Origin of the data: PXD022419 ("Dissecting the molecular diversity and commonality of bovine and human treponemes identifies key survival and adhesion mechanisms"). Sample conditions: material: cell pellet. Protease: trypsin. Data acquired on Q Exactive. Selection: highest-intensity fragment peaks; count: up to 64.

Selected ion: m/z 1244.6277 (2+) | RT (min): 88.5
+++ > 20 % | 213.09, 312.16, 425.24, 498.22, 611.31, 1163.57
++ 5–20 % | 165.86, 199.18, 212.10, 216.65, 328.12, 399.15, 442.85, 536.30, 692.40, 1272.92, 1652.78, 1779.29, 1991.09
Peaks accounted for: 536.30 is y4; 692.40 is y6 +GV; 1163.57 is y10; 399.15 is b4; 498.22 is b5 +V; 611.31 is b6 +I; 312.16 is PDV internal; 328.12 is DPD internal; 425.24 is PDVI internal
What it could be:
- ADPDVILLDLEMPEMNGVEFLK (confidence 90%)
Calculated mass: 2487.2277 Da
Error: +5.3 ppm
Matched intensity: 55%
Bonds covered: 6 of 21
Protein: Protein-glutamate methylesterase/protein-glutamine glutaminase (cheB, A0A0B7GRT4)
Position in protein: 48-69
Observed mass: 2487.241 Da